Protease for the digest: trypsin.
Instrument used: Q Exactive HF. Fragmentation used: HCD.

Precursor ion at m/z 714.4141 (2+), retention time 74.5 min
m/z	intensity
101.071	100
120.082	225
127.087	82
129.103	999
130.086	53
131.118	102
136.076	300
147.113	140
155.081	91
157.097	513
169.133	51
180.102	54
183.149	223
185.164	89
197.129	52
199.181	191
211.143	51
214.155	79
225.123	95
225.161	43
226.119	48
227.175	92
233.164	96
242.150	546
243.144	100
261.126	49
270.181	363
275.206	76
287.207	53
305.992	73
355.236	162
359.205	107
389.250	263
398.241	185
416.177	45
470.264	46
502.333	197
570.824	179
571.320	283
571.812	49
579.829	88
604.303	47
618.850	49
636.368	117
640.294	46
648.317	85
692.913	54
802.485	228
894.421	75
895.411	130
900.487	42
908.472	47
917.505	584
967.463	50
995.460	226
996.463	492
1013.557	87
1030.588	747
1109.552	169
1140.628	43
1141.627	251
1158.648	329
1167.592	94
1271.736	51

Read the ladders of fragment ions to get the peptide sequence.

The precursor's neutral mass is 1426.814 Da, given m/z 714.4141 and charge 2+.

Reading the y ions from the C-terminus, with water plus a proton (19.018) as the start:
y1 147.113: +128.095 = K
y2 275.206: +128.093 = K
y3 389.250: +114.044 = N
y4 502.333: +113.083 = L/I
y ion 802.485: +300.152 = residues left unassigned
y ion 917.505: +115.020 = D
y ion 1030.588: +113.083 = L/I
y ion 1158.648: +128.060 = Q
y ion 1271.736: +113.088 = L/I
Last y ion to whole peptide (MH+): 156.08 = a gap (could be R, or G + V, in either order)

With a proton (1.007) as the starting point, the b ladder from the N-terminus reads:
b ion 157.097: +156.090 = a gap (could be R, or G + V, in either order)
b ion 270.181: +113.084 = L/I
b ion 398.241: +128.060 = Q

That gives [156.090 Da]LQLD[300.152 Da]LNKK; these steps do not settle the rest. Each L may be isoleucine.

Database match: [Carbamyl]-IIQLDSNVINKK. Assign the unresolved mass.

[Carbamyl]-I weighs 156.090, for the gap of 156.090.
SNV weighs 300.143, for the gap of 300.152.
Calculated mass 1426.814 Da; observed 1426.814 Da.

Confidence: fairly high, 85%
What each peak is: [(147.11, "y1"), (275.21, "y2"), (389.25, "y3"), (502.33, "y4"), (802.49, "y7"), (917.51, "y8"), (1030.59, "y9"), (1158.65, "y10"), (579.83, "y10++"), (1271.74, "y11"), (636.37, "y11++"), (157.10, "b1"), (270.18, "b2"), (398.24, "b3"), (130.09, "y1-NH3"), (900.49, "y8-NH3"), (1013.56, "y9-NH3"), (1140.63, "y10-H2O"), (1141.63, "y10-NH3"), (570.82, "y10-H2O++"), (571.32, "y10-NH3++"), (129.10, "a1"), (214.16, "int IQ-CO"), (242.15, "int IQ"), (243.14, "int NK"), (355.24, "int IQL"), (416.18, "int DSNV"), (470.26, "int IQLD"), (101.07, "imm(Q)")]